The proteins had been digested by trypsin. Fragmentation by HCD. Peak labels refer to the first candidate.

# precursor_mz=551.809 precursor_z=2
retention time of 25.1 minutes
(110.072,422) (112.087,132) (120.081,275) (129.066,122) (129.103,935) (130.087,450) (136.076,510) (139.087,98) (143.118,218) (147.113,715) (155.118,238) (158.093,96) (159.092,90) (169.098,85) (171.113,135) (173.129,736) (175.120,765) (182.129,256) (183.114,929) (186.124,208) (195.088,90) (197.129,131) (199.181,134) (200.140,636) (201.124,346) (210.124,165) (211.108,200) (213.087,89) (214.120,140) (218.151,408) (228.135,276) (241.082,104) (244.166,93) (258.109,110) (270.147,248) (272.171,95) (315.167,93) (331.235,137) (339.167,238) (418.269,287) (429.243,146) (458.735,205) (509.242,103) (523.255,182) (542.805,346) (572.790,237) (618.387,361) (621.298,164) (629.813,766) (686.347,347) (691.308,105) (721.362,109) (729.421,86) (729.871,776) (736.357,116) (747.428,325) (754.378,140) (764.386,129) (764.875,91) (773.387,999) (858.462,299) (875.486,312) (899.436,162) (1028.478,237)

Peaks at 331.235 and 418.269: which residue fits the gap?
It works out to 87.034, which fits serine (S) (residue mass 87.032).

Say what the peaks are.
y1 at 147.11, y2 at 218.15, y3 at 331.24, y4 at 418.27, y6 at 618.39, y7 at 747.43, y8 at 875.49, b2 at 228.14, y1-18 at 129.10, y1-17 at 130.09, y2-17 at 201.12, y7-18 at 729.42, y8-17 at 858.46, y8-18^2 at 429.24, b2-18 at 210.12, b2-17 at 211.11, b3-17 at 339.17, b7-18 at 754.38, a2 at 200.14, precursor-18^2 at 542.81

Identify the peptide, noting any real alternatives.
QVQESLSLAK
Chance of being right: 99%

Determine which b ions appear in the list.
b2.

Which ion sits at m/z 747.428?
m/z 747.428 = y7; the last 7 residues (ESLSLAK), charge 1+.

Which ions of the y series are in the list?
y1, y2, y3, y4, y6, y7 and y8.

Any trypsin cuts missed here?
Zero.